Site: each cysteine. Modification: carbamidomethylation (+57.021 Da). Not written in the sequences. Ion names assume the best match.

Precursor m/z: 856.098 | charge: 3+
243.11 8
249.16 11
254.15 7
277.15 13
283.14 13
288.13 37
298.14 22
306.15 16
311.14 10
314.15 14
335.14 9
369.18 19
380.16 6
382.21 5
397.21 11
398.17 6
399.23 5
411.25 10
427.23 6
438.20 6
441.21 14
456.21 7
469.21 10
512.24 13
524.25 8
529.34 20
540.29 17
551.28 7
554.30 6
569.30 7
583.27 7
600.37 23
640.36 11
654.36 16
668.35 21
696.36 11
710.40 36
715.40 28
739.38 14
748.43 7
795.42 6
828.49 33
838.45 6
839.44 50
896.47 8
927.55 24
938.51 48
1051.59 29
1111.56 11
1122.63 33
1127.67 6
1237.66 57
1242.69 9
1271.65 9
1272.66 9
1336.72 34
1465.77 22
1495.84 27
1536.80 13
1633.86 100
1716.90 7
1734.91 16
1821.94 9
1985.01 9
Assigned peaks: y3 +HVR (411.25), y4 +E (540.29), y6 +GL (710.40), y7 +E (839.44), y8 +V (938.51), y9 +L (1051.59), y10 +A (1122.63), y11 +D (1237.66), y12 +V (1336.72), y13 +E (1465.77), y14 +A (1536.80), y15 +P (1633.86), y16 +T (1734.91), y17 +S (1821.94), y18 +Y (1985.01), b3 +ASF (306.15), b4 +Y (469.21), y16-H2O (1716.90), b3-H2O (288.13), a4 (441.21), int(YL-CO) (249.16), int(YL) (277.15), int(FY-CO) (283.14), int(PAE) (298.14), int(FY) (311.14), int(SFY-H2O) (380.16), int(PAEV) (397.21), int(SFY) (398.17), int(PAEVD) (512.24), int(PAEVDA) (583.27)
Leading candidate: ASFYLYSTPAEVDALVEGLEHVR
Certainty: 99%
Elemental formula: C117H176N28O37; Theoretical neutral mass: 2565.2751 Da; Matched intensity: 62%; Bond coverage: 17 of 22; Protein: cysteine desulfurase (csd, A0ABY3Z8R4); Observed mass: 2565.272 Da

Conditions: Species: Streptomyces rimosus subsp. rimosus. The sample: material: cells. Digestion: trypsin. Which instrument? Q Exactive HF. The software merged each recognised isotope cluster into one peak at charge 1.